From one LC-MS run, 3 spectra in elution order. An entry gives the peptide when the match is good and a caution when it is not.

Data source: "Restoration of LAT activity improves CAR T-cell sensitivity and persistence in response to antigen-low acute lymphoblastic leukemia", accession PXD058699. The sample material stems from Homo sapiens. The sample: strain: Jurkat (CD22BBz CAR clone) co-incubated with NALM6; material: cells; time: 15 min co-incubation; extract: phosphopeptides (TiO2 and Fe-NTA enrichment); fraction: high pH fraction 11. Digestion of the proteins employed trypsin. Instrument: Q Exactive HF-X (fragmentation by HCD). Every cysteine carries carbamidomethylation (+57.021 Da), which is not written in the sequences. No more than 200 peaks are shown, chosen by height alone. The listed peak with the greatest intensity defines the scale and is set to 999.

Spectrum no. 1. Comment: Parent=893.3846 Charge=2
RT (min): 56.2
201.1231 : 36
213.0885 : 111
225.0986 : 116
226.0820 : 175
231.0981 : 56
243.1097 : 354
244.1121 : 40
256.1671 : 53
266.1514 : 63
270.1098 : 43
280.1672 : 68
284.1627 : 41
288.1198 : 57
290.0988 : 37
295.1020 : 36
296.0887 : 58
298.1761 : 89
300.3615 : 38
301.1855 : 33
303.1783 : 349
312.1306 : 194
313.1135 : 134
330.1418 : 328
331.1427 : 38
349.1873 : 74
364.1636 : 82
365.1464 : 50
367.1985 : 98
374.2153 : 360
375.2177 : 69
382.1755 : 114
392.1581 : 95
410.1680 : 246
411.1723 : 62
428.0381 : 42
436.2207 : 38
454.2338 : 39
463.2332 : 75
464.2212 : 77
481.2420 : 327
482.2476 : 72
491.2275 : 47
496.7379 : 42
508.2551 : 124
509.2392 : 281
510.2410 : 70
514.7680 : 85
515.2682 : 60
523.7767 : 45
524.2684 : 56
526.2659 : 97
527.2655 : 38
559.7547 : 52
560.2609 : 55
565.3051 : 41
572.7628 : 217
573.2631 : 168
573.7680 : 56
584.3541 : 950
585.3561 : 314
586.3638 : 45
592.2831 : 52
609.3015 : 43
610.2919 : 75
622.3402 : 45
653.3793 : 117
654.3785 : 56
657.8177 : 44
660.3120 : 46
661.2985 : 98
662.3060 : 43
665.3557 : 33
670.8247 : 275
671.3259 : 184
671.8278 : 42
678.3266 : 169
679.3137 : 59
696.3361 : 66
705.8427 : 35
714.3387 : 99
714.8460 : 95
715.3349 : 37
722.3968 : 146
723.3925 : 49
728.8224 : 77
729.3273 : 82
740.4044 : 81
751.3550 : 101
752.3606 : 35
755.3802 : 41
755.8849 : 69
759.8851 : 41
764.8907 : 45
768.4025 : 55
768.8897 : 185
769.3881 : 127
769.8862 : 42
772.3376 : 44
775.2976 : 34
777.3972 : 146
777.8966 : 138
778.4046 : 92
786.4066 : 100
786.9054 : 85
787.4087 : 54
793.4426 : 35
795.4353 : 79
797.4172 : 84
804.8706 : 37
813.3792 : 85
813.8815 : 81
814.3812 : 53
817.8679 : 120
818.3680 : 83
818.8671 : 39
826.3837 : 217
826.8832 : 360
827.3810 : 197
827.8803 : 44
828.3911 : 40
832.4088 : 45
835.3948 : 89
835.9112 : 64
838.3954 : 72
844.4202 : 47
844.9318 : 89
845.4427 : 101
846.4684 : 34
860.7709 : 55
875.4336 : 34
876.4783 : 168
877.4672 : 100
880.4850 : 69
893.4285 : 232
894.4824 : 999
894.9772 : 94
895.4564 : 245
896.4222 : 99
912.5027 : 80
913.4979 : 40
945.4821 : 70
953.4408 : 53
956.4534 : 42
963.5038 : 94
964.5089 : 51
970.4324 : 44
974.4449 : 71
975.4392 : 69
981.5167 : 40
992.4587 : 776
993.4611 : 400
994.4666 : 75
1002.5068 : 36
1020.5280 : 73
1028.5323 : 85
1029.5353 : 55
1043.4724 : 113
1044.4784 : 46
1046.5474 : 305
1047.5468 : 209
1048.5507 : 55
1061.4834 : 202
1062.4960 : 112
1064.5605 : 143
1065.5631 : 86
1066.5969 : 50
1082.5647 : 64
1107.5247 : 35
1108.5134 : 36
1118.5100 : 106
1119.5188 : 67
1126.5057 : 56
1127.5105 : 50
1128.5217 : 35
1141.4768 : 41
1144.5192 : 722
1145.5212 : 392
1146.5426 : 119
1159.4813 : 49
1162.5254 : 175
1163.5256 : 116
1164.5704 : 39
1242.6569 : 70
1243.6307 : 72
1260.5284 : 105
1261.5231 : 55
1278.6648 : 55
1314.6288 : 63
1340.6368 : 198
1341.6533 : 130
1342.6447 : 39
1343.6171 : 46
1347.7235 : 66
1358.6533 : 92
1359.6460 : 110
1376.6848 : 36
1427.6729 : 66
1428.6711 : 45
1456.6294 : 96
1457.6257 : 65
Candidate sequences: {"QNSPVTS[Phospho]PGSS[Phospho]PLAQR": "firm"}
Precursor error: +2.8 ppm
Backbone bonds with an ion: 9 of 15
Measured neutral mass: 1784.755 Da
Identified fragments:
303.18,y2
374.22,y3
584.35,y5
751.36,y6
838.40,y7
992.46,y9
496.74,y9++
1456.63,y13
728.82,y13++
772.34,y14++
243.11,b2
330.14,b3
526.27,b5
653.38,y6-H3PO4
740.40,y7-H3PO4
974.44,y9-H2O
1061.48,y10-H3PO4
1162.53,y11-H3PO4
1358.65,y13-H3PO4
225.10,b2-H2O
226.08,b2-NH3
312.13,b3-H2O
313.11,b3-NH3
410.17,b4-NH3
508.26,b5-H2O
509.24,b5-NH3
609.30,b6-H2O
610.29,b6-NH3
696.34,b7-H3PO4
201.12,int VT
266.15,int SPV-H2O
280.17,int PVT-H2O
284.16,int SPV
298.18,int PVT
244.11,b2 M+1
331.14,b3 M+1
375.22,y3 M+1
411.17,b4-NH3 M+1
510.24,b5-NH3 M+1
527.27,b5 M+1
585.36,y5 M+1
586.36,y5 M+2
654.38,y6-H3PO4 M+1
729.33,y13++ M+1
752.36,y6 M+1
993.46,y9 M+1
994.47,y9 M+2
1062.50,y10-H3PO4 M+1
1163.53,y11-H3PO4 M+1
1359.65,y13-H3PO4 M+1
1457.63,y13 M+1

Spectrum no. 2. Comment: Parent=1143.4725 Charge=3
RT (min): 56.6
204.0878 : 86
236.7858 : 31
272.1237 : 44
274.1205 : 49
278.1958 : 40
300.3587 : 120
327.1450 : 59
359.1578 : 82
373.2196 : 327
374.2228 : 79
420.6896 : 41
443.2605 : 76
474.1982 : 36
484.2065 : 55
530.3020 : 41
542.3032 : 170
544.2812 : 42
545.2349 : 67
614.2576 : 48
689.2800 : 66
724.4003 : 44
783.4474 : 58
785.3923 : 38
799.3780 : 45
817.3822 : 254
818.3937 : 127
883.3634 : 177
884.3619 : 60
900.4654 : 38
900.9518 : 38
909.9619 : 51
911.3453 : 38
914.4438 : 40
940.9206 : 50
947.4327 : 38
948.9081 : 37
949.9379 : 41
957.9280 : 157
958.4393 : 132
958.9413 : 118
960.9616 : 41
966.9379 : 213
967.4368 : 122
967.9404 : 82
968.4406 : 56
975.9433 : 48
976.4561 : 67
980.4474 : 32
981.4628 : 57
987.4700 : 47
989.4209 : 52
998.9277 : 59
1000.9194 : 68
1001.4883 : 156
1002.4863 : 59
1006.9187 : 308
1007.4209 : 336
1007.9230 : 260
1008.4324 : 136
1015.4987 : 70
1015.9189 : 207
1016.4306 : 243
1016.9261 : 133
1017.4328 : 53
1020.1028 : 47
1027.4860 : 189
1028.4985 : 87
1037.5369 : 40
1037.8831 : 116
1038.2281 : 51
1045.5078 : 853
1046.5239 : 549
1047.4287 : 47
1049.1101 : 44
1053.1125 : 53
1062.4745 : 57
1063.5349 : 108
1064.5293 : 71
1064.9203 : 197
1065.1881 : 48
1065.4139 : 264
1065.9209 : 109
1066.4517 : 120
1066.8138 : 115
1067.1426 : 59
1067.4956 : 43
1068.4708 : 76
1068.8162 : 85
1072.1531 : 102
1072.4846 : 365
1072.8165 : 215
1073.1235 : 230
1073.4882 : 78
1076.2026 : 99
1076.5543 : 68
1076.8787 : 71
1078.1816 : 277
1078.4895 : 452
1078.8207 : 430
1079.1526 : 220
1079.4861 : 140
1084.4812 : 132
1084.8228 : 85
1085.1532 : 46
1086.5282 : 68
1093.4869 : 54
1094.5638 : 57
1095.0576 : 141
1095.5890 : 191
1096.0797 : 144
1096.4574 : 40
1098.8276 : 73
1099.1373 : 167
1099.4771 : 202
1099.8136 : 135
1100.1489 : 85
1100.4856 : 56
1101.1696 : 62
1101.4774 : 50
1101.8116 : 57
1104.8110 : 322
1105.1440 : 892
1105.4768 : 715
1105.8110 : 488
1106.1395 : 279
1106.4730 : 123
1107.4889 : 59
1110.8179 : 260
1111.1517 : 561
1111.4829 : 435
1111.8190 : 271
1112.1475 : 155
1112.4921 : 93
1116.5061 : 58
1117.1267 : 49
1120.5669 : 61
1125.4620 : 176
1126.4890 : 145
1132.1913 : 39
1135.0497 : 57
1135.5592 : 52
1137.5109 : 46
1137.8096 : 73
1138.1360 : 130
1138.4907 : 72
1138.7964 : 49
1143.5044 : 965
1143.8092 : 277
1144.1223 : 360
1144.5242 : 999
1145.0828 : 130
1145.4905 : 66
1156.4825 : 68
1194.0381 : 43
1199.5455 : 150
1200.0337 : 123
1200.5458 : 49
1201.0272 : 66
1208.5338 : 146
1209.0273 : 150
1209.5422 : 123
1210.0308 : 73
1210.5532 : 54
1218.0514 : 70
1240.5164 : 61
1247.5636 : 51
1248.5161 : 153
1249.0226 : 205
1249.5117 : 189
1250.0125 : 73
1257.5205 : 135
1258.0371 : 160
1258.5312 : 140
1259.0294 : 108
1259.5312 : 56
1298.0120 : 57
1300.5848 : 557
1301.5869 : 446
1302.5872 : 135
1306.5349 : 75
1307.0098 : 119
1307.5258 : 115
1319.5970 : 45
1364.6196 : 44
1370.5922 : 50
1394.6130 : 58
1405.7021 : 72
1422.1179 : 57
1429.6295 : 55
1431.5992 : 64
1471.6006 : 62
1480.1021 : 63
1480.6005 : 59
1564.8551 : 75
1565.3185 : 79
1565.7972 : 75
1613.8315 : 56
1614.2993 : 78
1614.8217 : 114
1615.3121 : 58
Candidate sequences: {"WSAEASGKPSPSDPGSGTATMMNSSS[Phospho]RGSS[Phospho]PTR": "speculative", "WSAEASGKPSPSDPGSGTATMMNSSSRGS[Phospho]S[Phospho]PTR": "speculative", "WSAEASGKPSPSDPGSGTATMMNSS[Phospho]SRGSS[Phospho]PTR": "speculative", "WSAEASGKPSPSDPGSGTATMMNS[Phospho]SSRGSS[Phospho]PTR": "speculative"}
Measured neutral mass: 3427.396 Da
Identified fragments, taking the likeliest candidate:
373.22,y3
420.69,y7++
1064.92,y20++
1306.53,y25++
274.12,b2
474.20,b4
545.23,b5
689.28,b7
817.38,b8
914.44,b9
1001.49,b10
1300.58,b13
1015.92,y20-H3PO4++
1257.52,y25-H3PO4++
1298.01,y25-NH3++
327.15,b3-H2O
614.26,b6-H2O
799.38,b8-H2O
1110.82,precursor-H3PO4+++
1137.81,precursor-NH3+++
374.22,y3 M+1
1002.49,b10 M+1
1065.41,y20++ M+1
1065.92,y20++ M+2
1111.15,precursor-H3PO4+++ M+1
1111.48,precursor-H3PO4+++ M+2
1111.82,precursor-H3PO4+++ M+3
1138.14,precursor-NH3+++ M+1
1301.59,b13 M+1
1302.59,b13 M+2

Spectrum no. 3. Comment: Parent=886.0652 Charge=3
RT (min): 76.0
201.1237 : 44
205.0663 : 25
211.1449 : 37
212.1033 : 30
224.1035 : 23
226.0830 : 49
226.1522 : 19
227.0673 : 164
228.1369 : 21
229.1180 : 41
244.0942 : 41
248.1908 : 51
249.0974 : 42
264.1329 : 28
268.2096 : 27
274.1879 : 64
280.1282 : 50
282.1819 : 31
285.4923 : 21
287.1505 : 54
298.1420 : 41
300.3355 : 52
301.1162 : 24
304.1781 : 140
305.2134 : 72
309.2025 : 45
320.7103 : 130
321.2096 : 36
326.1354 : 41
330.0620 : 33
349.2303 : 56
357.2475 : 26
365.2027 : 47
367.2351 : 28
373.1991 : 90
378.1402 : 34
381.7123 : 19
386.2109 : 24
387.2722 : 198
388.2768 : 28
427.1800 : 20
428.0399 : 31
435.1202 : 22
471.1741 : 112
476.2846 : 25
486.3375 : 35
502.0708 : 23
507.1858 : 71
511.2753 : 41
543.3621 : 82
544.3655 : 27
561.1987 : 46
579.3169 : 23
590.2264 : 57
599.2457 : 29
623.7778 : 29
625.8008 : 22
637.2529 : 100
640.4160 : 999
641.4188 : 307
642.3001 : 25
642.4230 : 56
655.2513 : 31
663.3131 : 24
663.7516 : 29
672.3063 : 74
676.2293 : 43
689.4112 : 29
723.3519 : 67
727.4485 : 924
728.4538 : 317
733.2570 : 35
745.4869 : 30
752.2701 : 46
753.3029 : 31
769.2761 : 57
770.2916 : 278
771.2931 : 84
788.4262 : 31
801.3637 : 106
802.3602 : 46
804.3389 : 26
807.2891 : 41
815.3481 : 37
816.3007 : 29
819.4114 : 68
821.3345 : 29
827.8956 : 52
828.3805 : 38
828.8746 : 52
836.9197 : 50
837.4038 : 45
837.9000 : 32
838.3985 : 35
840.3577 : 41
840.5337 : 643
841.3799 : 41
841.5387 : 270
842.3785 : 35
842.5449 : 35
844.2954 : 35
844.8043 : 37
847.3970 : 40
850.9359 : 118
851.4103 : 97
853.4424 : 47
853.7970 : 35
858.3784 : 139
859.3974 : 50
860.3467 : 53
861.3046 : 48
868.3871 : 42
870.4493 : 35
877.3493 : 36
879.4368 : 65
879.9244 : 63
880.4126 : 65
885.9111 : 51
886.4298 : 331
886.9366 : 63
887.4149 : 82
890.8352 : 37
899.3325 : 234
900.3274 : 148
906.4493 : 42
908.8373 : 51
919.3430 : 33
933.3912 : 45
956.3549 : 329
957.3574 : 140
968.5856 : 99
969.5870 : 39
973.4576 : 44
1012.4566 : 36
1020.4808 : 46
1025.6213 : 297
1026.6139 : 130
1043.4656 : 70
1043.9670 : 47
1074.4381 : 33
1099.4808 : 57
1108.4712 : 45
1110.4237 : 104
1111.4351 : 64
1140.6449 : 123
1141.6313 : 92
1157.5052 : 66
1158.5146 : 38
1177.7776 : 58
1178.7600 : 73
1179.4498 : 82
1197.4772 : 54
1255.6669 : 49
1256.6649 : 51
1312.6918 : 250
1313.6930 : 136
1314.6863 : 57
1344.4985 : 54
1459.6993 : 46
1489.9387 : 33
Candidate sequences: {"FRS[Phospho]PSDEGPGSM[Oxidation]GDDGQLSPGVLVR": "firm"}
Precursor error: +3.8 ppm
Backbone bonds with an ion: 20 of 24
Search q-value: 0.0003
Measured neutral mass: 2655.174 Da
Identified fragments:
274.19,y2
387.27,y3
486.34,y4
543.36,y5
640.42,y6
320.71,y6++
727.45,y7
840.53,y8
968.59,y9
1025.62,y10
1140.64,y11
1255.67,y12
1312.69,y13
850.94,y17++
879.44,y18++
304.18,b2
471.17,b3
655.25,b5
770.29,b6
899.33,b7
956.35,b8
1110.42,b10
1197.48,b11
599.25,b11++
1344.50,b12
816.30,b15++
908.84,b17++
476.28,y9-NH3++
287.15,b2-NH3
373.20,b3-H3PO4
637.25,b5-H2O
672.31,b6-H3PO4
752.27,b6-H2O
801.36,b7-H3PO4
858.38,b8-H3PO4
1012.46,b10-H3PO4
1099.48,b11-H3PO4
1179.45,b11-H2O
590.23,b11-H2O++
663.75,b12-H2O++
807.29,b15-H2O++
201.12,int LS
205.07,int M[Oxidation]G
212.10,int GPG
301.12,int DGQ
367.24,int PGVL
435.12,int M[Oxidation]GDD
561.20,int PGSM[Oxidation]GD
321.21,y6++ M+1
388.28,y3 M+1
544.37,y5 M+1
641.42,y6 M+1
642.42,y6 M+2
728.45,y7 M+1
771.29,b6 M+1
802.36,b7-H3PO4 M+1
841.54,y8 M+1
842.54,y8 M+2
957.36,b8 M+1
969.59,y9 M+1
1111.44,b10 M+1
1256.66,y12 M+1
1313.69,y13 M+1
1314.69,y13 M+2